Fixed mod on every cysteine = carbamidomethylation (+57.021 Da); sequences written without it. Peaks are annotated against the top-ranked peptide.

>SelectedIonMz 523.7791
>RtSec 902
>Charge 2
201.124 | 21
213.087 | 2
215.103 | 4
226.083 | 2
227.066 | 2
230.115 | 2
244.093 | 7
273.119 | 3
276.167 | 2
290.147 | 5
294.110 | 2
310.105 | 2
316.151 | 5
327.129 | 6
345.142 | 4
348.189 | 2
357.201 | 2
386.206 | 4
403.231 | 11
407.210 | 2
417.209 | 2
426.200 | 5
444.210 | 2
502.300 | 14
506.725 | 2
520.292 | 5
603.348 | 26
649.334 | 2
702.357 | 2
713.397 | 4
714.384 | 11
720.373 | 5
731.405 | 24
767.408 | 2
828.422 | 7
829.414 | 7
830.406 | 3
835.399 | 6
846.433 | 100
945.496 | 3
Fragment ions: y2+ +DR = 290.147, y3+ +L = 403.231, y4+ +V = 502.300, y5+ +T = 603.348, y6+ +Q = 731.405, y7+ +D = 846.433, y8+ +V = 945.496, b2+ +TV = 201.124, b3+ +D = 316.151, b4+ +Q = 444.210, y2-NH3+ = 273.119, y3-NH3+ = 386.206, y6-H2O+ = 713.397, y6-NH3+ = 714.384, y6-H2O++ = 357.201, y7-H2O+ = 828.422, y7-NH3+ = 829.414, b4-H2O+ = 426.200, internal-VD = 215.103, internal-QT = 230.115, internal-DQ = 244.093, internal-DQT-H2O = 327.129, internal-DQT = 345.142
Sequences that fit:
#1 TVDQTVLDR	near certain
Mods: none
Chemical formula: C43H75N13O17
Monoisotopic mass: 1045.5404 Da
Explained intensity: 86%
Bond coverage: 7 of 8
Neutral mass: 1045.544 Da

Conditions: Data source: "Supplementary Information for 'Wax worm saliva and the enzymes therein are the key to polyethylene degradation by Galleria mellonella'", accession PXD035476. The sample under study is from Galleria mellonella. The enzyme used for digestion was trypsin. Mass spectrometer: Q Exactive HF.